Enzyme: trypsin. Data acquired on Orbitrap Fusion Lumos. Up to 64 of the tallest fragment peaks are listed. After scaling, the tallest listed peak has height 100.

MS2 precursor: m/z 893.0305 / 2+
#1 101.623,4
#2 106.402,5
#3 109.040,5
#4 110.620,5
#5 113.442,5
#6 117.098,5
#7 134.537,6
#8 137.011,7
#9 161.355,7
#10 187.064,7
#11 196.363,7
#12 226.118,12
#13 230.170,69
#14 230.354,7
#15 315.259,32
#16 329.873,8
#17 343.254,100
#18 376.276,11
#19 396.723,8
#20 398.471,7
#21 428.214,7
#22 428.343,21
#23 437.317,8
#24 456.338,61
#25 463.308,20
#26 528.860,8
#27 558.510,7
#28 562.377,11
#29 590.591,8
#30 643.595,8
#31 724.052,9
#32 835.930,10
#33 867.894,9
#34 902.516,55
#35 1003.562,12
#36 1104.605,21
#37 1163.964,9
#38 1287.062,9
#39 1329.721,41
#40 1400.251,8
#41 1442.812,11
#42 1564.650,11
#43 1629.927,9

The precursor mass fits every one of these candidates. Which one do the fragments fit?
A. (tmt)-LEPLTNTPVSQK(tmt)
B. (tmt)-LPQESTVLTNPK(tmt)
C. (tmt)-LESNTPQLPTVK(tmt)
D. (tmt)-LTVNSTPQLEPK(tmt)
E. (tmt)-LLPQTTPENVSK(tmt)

The answer is (tmt)-LLPQTTPENVSK(tmt), option E. Match counts for b and y ions: 3 for A, 3 for B, 3 for C, 3 for D and 10 for E.

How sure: 0.99
Ion assignments:
343.254	b(1)
230.170	intact tag
456.338	b(2)
902.516	y(6)
1329.721	y(10)
315.259	a(1)
1104.605	y(8)
428.343	a(2)
463.308	y(2)
226.118	internal PQ
1003.562	y(7)
376.276	y(1)
1442.812	y(11)
562.377	y(3)
428.214	internal PQTT